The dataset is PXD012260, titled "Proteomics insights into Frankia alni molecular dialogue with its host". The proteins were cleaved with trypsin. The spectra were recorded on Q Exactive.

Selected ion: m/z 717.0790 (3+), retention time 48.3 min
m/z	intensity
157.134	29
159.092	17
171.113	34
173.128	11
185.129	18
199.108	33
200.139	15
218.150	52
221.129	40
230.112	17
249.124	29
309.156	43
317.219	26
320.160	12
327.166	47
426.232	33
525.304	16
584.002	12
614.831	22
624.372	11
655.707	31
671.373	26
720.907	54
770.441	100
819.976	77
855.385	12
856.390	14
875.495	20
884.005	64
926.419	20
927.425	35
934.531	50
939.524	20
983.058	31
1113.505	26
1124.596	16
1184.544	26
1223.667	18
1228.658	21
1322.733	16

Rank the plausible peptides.
LAPTQVVVLPVRDDETVVAK 0.99

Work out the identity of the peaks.
770.441,y14++
819.976,y15++
884.005,y16++
720.907,y13++
218.150,y2
934.531,y17++
327.166,int PTQ
309.156,int PTQ-H2O
171.113,int VA
426.232,int PTQV
199.108,int PT
655.707,y18+++
983.058,y18++
157.134,a2
317.219,y3
671.373,y12++
614.831,y11++
1228.658,y11
875.495,y16-NH3++
185.129,b2
230.112,int TQ
525.304,int PTQVV
200.139,y2-H2O
624.372,int PTQVVV